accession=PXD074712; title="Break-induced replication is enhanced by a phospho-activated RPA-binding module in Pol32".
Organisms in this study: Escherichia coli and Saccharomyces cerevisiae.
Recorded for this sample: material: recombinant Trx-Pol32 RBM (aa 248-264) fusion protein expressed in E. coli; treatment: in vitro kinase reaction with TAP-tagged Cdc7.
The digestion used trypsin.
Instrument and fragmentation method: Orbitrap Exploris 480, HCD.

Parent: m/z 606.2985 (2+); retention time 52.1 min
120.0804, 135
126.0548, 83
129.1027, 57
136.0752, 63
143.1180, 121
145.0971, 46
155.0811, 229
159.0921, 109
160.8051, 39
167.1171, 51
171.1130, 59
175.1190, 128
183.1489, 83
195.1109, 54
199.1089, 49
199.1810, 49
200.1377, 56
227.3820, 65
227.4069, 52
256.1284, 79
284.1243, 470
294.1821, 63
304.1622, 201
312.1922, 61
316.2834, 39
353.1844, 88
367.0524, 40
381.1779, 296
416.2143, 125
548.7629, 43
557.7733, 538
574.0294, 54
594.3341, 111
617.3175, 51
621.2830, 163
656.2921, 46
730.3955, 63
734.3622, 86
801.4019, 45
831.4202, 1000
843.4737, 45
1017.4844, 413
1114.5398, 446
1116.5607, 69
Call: PPGEPLSTEER (confident)
Matched intensity: 70%
Bond coverage: 7 of 10
Source protein: UPF0294 protein YafD (yafD, P0A8U4)
Location: 33-43
Organism: Escherichia coli
Precursor neutral mass: 1210.582 Da
Cleavage: one end was not made by the enzyme
Residues the ladder does not order: G3-E4, S7-E9
Fragment ions: 155.0811 [int(PG)] | 167.1171 [a_2] | 175.1190 [y_1] | 195.1109 [b_2] | 284.1243 [int(PGE)] | 304.1622 [y_2] | 353.1844 [a_4] | 381.1779 [b_4] | 416.2143 [y_7^2] | 548.7629 [y_10-H2O^2] | 557.7733 [y_10^2] | 621.2830 [y_5] | 734.3622 [y_6] | 831.4202 [y_7] | 1017.4844 [y_9] | 1114.5398 [y_10]